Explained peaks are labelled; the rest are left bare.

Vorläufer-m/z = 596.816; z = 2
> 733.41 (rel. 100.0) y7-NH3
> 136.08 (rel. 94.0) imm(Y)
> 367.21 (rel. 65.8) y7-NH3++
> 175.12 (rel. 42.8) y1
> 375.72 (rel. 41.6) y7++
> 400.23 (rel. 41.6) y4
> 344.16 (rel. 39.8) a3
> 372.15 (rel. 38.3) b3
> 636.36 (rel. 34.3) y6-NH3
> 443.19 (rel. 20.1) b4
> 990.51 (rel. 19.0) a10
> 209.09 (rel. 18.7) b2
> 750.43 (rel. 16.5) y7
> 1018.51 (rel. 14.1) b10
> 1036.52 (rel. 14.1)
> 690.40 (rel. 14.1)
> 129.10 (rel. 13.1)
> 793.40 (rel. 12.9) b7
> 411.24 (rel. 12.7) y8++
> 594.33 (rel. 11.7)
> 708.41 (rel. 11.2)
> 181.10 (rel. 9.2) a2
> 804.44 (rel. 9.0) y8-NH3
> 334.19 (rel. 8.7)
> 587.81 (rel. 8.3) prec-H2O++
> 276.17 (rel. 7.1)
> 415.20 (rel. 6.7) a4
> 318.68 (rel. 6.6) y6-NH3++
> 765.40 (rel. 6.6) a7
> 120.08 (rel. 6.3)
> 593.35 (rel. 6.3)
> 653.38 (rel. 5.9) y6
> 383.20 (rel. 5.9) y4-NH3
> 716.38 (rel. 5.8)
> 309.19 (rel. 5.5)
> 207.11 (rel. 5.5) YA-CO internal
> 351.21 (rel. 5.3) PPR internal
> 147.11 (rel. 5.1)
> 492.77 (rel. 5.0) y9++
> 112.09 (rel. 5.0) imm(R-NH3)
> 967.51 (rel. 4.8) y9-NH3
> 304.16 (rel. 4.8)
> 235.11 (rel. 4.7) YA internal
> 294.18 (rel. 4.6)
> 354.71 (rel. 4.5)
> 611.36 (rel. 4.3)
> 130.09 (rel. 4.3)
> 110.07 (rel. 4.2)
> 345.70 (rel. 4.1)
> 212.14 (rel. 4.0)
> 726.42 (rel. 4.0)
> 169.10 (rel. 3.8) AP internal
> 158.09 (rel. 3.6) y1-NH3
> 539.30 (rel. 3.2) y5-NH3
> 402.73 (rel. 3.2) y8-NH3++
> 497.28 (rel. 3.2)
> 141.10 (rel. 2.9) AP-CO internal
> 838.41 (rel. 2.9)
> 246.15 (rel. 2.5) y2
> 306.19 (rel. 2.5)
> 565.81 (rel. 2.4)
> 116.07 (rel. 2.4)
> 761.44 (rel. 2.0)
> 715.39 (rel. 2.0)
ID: [-17.0265]-QPYAPPRPGAR [almost certain]
Calculated monoisotopic mass: 1191.6149 Da; From protein: Filamin-C (FLNC, Q14315); Protein positions: 1752-1762; Protein's organism: Homo sapiens

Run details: The origin of the sample is Homo sapiens. Sample details: clinical group: histologically normal; time: adult; material: heart; extract: SDS-PAGE gel protein fractionation; method: gel fractionation, LTQ Orbitrap Elite; fraction: 04. Protease for the digest: trypsin. Ions fragmented via HCD.